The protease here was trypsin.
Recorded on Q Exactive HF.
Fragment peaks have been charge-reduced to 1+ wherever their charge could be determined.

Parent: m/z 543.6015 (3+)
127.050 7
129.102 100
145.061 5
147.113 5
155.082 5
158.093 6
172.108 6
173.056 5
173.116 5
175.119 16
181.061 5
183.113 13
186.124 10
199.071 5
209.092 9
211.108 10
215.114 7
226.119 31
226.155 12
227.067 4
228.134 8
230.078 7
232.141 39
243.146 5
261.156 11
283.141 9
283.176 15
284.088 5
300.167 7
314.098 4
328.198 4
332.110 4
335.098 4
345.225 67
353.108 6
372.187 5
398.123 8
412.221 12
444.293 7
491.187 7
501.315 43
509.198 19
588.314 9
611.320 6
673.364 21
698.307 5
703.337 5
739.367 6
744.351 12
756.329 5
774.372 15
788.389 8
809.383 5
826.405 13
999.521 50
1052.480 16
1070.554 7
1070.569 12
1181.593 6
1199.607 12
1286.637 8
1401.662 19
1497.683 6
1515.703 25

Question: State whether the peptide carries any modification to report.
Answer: Yes. Present: deamidation on Q5.

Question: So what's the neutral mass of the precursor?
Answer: 1627.783 Da = 3 × (m/z − 1.00728).

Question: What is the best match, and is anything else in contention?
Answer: LNDSQ[+0.9840]APKADAQQNK (probable)

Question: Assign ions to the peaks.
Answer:
- 129.102: y(1)-H2O
- 147.113: y(1)
- 211.108: b(2)-NH3
- 228.134: b(2)
- 243.146: y(2)-H2O
- 261.156: y(2)
- 314.098: internal-DSQ[+0.9840]-H2O
- 332.110: internal-DSQ[+0.9840]
- 372.187: y(3)-NH3
- 412.221: internal-PKAD
- 588.314: y(5)
- 703.337: y(6)
- 774.372: y(7)
- 999.521: y(9)
- 1070.554: y(10)
- 1181.593: y(11)-H2O
- 1199.607: y(11)
- 1286.637: y(12)
- 1401.662: y(13)
- 1497.683: y(14)-H2O
- 1515.703: y(14)

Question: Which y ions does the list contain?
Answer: y1, y2, y5, y6, y7, y9, y10, y11, y12, y13 and y14.

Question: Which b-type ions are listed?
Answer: b2.